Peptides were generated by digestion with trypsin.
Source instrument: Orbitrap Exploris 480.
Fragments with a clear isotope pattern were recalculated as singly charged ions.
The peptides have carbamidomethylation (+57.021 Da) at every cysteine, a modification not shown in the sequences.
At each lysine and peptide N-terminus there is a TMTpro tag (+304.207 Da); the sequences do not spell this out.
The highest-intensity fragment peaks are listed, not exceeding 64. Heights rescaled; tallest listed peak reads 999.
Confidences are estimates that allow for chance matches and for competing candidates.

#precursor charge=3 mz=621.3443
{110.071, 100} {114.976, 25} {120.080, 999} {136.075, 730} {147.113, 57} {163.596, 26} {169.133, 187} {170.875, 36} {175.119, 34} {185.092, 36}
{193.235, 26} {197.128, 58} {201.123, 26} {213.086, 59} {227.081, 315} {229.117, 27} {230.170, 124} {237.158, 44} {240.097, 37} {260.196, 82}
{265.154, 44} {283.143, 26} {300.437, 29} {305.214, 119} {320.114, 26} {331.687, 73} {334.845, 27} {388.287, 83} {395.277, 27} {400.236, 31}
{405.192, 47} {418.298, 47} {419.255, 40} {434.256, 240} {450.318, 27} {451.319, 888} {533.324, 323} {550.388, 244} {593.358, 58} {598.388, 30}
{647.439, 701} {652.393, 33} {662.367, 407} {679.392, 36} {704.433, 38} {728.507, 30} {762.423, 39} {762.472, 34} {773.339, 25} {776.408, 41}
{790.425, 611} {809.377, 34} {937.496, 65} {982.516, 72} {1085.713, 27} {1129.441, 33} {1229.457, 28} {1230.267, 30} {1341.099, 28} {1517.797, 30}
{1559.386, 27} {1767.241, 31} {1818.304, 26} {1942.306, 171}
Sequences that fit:
1. EVEQFYDPVK (confidence 99%)
Mods: only the fixed ones
Precursor mass error: -0.4 ppm
Backbone bonds with an ion: 9 of 9
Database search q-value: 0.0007
Precursor neutral mass: 1861.011 Da
Order not fixed by the main ion series: none
Peak identities: immonium F at 120.080 | immonium Y at 136.075 | int. PV-CO at 169.133 | int. DP-CO at 185.092 | int. PV at 197.128 | int. VE-CO at 201.123 | int. DP at 213.086 | int. VE at 229.117 | cleaved tag at 305.214 | b1+ at 434.256 | y1+ at 451.319 | b2+ at 533.324 | y2+ at 550.388 | y3+ at 647.439 | b3+ at 662.367 | y4+ at 762.472 | b4+ at 790.425 | b5+ at 937.496